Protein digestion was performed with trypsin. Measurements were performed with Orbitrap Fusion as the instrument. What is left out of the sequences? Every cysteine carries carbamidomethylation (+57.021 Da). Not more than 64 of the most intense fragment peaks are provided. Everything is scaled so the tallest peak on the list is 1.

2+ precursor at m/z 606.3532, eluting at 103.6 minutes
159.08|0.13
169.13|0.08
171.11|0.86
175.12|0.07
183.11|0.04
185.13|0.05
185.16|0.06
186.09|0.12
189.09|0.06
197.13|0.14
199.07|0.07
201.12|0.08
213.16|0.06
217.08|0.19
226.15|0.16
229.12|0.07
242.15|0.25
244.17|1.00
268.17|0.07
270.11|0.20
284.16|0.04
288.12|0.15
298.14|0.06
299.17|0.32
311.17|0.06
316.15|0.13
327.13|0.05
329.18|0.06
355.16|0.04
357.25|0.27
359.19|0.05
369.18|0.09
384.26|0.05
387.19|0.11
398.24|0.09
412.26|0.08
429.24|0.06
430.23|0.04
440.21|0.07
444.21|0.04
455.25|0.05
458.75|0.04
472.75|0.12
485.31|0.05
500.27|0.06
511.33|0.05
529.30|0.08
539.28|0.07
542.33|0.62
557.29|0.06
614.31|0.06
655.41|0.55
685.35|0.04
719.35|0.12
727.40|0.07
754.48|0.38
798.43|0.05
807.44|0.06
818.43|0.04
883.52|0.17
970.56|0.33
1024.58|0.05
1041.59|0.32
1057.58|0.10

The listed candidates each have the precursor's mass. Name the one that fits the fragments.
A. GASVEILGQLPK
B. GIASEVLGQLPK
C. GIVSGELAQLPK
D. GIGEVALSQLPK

Which one? B, GIASEVLGQLPK.

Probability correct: 99%
Ions assigned: y2 at 244.17, y3 at 357.25, y4 at 485.31, y5 at 542.33, y6 at 655.41, y7 at 754.48, y8 at 883.52, y9 at 970.56, y10 at 1041.59, b2 at 171.11, b3 at 242.15, b4 at 329.18, b6 at 557.29, b8 at 727.40, y2-H2O at 226.15, b4-H2O at 311.17, b5-H2O at 440.21, b6-H2O at 539.28, a6 at 529.30, int AS at 159.08, int IA at 185.13, int VL-CO at 185.16, int GQ at 186.09, int SE-CO at 189.09, int SE-H2O at 199.07, int EV-CO at 201.12, int VL at 213.16, int SE at 217.08, int EV at 229.12, int ASE-H2O at 270.11, int ASE at 288.12, int SEV-H2O at 298.14, int LGQ at 299.17, int SEV at 316.15, int ASEV at 387.19, int SEVL at 429.24
Probable second peptide in the scan: KGPAPENLHIPVAEFVDENTIK/4 at m/z 605.32, with y6 at 719.35, b8 at 807.44, y7 at 818.43, b10 at 1057.58